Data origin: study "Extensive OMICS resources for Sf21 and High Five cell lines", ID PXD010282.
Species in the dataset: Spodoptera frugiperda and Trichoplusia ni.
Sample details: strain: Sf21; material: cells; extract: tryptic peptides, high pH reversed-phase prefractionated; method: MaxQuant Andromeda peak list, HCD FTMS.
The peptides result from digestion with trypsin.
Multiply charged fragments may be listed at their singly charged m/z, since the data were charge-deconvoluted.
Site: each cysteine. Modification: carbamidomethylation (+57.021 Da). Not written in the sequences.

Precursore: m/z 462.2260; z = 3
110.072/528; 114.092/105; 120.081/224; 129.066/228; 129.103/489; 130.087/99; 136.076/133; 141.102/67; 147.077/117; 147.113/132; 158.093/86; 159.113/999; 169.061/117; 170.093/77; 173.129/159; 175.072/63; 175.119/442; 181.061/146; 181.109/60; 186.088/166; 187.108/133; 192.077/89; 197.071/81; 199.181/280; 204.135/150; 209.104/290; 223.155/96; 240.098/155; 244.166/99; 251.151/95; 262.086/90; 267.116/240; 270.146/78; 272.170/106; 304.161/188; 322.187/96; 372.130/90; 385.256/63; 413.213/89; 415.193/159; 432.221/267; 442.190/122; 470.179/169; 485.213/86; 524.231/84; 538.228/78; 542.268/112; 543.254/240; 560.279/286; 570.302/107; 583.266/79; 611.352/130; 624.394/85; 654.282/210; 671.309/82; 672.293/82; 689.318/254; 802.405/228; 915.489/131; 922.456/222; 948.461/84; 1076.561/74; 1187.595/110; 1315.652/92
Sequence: NM[+15.9949]AHILEQQER (99%)
Chemical formula: C56H93N19O20S | Calculated monoisotopic mass: 1383.6565 Da | Precursor error: -0.2 ppm | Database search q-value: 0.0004
Fragment annotation:
110.072/528 imm H; 114.092/105 ?; 120.081/224 ?; 129.066/228 ?; 129.103/489 ?; 130.087/99 ?; 136.076/133 ?; 141.102/67 ?; 147.077/117 ?; 147.113/132 ?; 158.093/86 y1-NH3+; 159.113/999 ?; 169.061/117 ?; 170.093/77 ?; 173.129/159 ?; 175.072/63 ?; 175.119/442 y1+; 181.061/146 ?; 181.109/60 ?; 186.088/166 ?; 187.108/133 ?; 192.077/89 ?; 197.071/81 ?; 199.181/280 ?; 204.135/150 ?; 209.104/290 ?; 223.155/96 ?; 240.098/155 ?; 244.166/99 ?; 251.151/95 ?; 262.086/90 b2+; 267.116/240 ?; 270.146/78 ?; 272.170/106 ?; 304.161/188 y2+; 322.187/96 internal-AHI; 372.130/90 ?; 385.256/63 ?; 413.213/89 ?; 415.193/159 y3-NH3+; 432.221/267 y3+; 442.190/122 a4+; 470.179/169 b4+; 485.213/86 ?; 524.231/84 ?; 538.228/78 ?; 542.268/112 y4-H2O+; 543.254/240 y4-NH3+; 560.279/286 y4+; 570.302/107 ?; 583.266/79 b5+; 611.352/130 ?; 624.394/85 ?; 654.282/210 ?; 671.309/82 y5-H2O+; 672.293/82 y5-NH3+; 689.318/254 y5+; 802.405/228 y6+; 915.489/131 y7+; 922.456/222 ?; 948.461/84 ?; 1076.561/74 ?; 1187.595/110 ?; 1315.652/92 ?